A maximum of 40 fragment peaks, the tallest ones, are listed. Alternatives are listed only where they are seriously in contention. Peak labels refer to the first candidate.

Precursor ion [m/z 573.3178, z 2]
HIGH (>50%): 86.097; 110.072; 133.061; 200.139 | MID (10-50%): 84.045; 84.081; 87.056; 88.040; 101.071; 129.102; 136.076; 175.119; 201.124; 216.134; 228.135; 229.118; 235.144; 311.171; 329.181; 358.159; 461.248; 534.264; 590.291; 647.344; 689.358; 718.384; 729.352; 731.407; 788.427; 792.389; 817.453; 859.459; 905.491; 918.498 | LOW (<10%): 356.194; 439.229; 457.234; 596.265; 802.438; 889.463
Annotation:
175.119: y1 +R
534.264: y5
647.344: y6 +L
718.384: y7 +A
817.453: y8 +V
918.498: y9 +T
228.135: b2 +NL
329.181: b3 +T
311.171: b3-H2O
87.056: a1
200.139: a2
201.124: int TV
86.097: immonium L/I
Likeliest peptide: NLTVALANSSR
ID confidence: confident, 99%
Lower-ranked matches: none found
PTMs: none; Precursor error: +0.9 ppm; Intensity explained: 47%; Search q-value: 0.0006; Observed mass: 1144.621 Da

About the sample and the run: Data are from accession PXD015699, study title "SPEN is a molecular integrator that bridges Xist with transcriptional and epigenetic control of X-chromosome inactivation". The sample under study is from Mus musculus. Sample conditions: material: nuclear extract; extract: GFP-trap immunoprecipitate. The digest was prepared with trypsin. The peptide ions were fragmented by HCD; the mass spectrometer was Q Exactive HF-X.